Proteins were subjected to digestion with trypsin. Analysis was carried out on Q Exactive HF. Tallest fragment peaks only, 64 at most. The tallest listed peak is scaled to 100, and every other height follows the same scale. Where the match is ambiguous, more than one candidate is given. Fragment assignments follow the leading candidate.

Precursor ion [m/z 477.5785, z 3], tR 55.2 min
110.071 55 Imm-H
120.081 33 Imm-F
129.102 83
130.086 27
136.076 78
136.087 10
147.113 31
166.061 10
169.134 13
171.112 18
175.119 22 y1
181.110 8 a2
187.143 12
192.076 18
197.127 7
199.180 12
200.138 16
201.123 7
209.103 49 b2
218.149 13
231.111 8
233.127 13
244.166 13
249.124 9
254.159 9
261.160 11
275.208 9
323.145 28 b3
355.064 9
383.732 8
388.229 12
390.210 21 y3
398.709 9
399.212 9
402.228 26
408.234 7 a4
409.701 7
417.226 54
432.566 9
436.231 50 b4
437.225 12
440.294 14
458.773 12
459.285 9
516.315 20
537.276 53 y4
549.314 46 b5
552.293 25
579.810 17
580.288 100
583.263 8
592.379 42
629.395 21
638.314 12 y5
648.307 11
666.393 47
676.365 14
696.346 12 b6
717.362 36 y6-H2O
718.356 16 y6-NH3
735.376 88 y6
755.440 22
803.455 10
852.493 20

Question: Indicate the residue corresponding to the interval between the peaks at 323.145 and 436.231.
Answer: Between the peaks lies a gap of 113.086, matching leucine or isoleucine (L/I), for which the residue mass is 113.084.

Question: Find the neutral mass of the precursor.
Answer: The calculation (m/z − 1.00728) × 3 returns 1429.714 Da.

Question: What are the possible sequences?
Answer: AHNILM(+15.99)PTFSQR
Estimated confidence: 99%
Further peaks fit a co-eluting peptide: RPYYPYGFLKK, charge 3, m/z 477.93; its peaks: y1 147.113, b2 254.159, y2 275.208, b3 417.226, b4 580.288, y5 592.379, y6 755.440, y7 852.493